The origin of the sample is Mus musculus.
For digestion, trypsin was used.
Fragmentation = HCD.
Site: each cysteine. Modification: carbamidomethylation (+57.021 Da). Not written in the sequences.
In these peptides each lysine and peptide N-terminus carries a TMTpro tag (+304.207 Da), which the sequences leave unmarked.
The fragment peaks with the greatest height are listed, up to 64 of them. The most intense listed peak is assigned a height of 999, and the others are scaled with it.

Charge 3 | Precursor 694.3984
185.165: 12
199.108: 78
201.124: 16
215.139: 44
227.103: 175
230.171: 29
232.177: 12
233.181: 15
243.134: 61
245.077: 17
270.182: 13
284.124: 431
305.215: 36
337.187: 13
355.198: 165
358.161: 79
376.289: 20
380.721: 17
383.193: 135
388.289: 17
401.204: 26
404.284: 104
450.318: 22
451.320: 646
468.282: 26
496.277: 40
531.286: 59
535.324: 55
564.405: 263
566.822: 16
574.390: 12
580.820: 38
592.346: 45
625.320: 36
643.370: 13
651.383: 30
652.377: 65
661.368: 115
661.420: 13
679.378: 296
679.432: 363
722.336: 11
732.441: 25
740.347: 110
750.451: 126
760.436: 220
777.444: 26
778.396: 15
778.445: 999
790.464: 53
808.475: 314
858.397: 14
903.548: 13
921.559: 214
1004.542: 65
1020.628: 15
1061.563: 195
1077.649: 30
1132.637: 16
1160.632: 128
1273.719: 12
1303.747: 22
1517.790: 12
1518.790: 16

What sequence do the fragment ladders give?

The 3+ precursor ion, m/z 694.3984, has neutral mass 2080.173 Da.

y fragments, read from the C-terminus, starting with one water and one proton (19.018):
y1 451.320: +432.302 = K(+304.21)
y2 564.405: +113.085 = L/I
y3 679.432: +115.027 = D
y4 808.475: +129.043 = E
y5 921.559: +113.084 = L/I
y6 1020.628: +99.069 = V
y7 1077.649: +57.021 = G
y9 1303.747: +226.098 = a mass that would fit E + P
Remainder from the last y ion to MH+: 777.43 = a gap of unknown composition

Reading the b ions from the N-terminus, with a proton (1.007) as the start:
b1 404.284: +403.277 = V with the terminal +304.21
b2 535.324: +131.040 = M
b3 592.346: +57.022 = G
b4 679.378: +87.032 = S
b5 778.445: +99.067 = V
b7 1004.542: +226.097 = a mass that would fit E + P
b8 1061.563: +57.021 = G
b9 1160.632: +99.069 = V
b10 1273.719: +113.087 = L/I
b12 1517.790: +244.071 = a mass that would fit D + E, or M(+15.99) + P
Delta mass, final b ion to full peptide (MH+ minus water): 545.38 = a mass that would fit K(+304.21) + L/I

So far the sequence reads VMGSV<226.097>GVLEDLK, with masses in place of the unread parts. L = Leu or Ile.

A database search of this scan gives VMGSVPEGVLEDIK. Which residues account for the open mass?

226.097 = PE (calculated 226.095)
Its calculated mass is 2080.174 Da, and the precursor gives 2080.173.

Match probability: 99%
Annotated peaks: [(451.32, "y1 +K"), (564.41, "y2 +I"), (679.43, "y3 +D"), (808.48, "y4 +E"), (921.56, "y5 +L"), (1020.63, "y6 +V"), (1077.65, "y7 +G"), (1303.75, "y9 +PE"), (652.38, "y9(2+)"), (404.28, "b1 +V"), (535.32, "b2 +M"), (592.35, "b3 +G"), (679.38, "b4 +S"), (778.45, "b5 +V"), (1004.54, "b7 +PE"), (1061.56, "b8 +G"), (1160.63, "b9 +V"), (1273.72, "b10 +L"), (1517.79, "b12 +ED"), (661.42, "y3-18"), (790.46, "y4-18"), (903.55, "y5-18"), (643.37, "y9-18(2+)"), (661.37, "b4-18"), (760.44, "b5-18"), (376.29, "a1"), (651.38, "a4"), (750.45, "a5"), (1132.64, "a9"), (199.11, "int(PE-28)"), (215.14, "int(LE-28)"), (227.10, "int(PE)"), (243.13, "int(LE)"), (245.08, "int(ED)"), (270.18, "int(GVL)"), (284.12, "int(PEG)"), (358.16, "int(LED)"), (383.19, "int(VPEG)"), (496.28, "int(PEGVL)"), (625.32, "int(PEGVLE)"), (305.22, "tag ion"), (1518.79, "b12 iso1")]